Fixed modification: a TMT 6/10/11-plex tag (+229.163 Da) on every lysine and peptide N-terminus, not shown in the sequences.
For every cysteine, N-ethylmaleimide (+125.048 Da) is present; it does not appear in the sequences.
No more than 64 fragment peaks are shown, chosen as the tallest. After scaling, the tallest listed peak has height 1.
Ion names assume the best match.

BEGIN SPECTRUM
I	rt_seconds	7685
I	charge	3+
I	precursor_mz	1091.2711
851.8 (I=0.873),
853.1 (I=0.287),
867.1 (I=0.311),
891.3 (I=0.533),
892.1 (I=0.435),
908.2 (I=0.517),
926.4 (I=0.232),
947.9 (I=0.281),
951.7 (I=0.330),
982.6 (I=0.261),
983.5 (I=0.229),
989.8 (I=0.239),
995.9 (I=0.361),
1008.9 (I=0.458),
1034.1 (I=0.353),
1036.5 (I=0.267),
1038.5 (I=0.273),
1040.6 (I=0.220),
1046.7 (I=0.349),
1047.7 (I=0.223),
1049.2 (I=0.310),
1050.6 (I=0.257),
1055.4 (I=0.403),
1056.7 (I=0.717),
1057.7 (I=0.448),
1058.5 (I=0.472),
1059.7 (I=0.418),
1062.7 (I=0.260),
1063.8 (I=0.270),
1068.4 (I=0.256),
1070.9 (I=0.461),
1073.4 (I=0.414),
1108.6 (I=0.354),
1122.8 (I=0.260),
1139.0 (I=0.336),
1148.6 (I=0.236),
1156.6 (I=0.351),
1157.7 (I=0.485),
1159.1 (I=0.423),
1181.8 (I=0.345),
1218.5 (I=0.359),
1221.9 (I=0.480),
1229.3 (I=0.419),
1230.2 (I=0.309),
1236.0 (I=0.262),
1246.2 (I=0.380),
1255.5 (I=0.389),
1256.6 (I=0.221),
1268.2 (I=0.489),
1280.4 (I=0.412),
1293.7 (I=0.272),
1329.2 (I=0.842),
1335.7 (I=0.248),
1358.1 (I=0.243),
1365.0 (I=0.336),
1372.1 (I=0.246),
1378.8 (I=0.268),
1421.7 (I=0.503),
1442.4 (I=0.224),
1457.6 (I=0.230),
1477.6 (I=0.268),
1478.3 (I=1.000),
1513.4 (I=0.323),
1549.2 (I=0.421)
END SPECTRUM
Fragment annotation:
1156.6	y10
1255.5	y11 +V
1457.6	y13 +SN[+0.9840]
1108.6	y21++
1159.1	y22++ +T
1056.7	b6
851.8	b13++
908.2	b14++ +I
951.7	b15++ +S
1008.9	b16++ +N[+0.9840]
1058.5	b17++ +V
1421.7	b23++
1478.3	b24++ +I
1057.7	b6 iso1
1256.6	y11 iso1
Possible sequences:
  KLAALTPGFTGADISN[+0.9840]VCNEAALIAAR	55%
  KLAALTPGFTGADISNVCN[+0.9840]EAALIAAR	10%

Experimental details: Source organism: Mus musculus. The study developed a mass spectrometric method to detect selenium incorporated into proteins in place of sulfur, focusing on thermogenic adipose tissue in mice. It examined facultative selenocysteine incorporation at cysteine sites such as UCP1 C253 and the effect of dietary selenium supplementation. The digesting enzyme was trypsin. MS instrument: LTQ Orbitrap Velos | fragmentation: CID. Expect fragment mass errors of up to 0.5 m/z.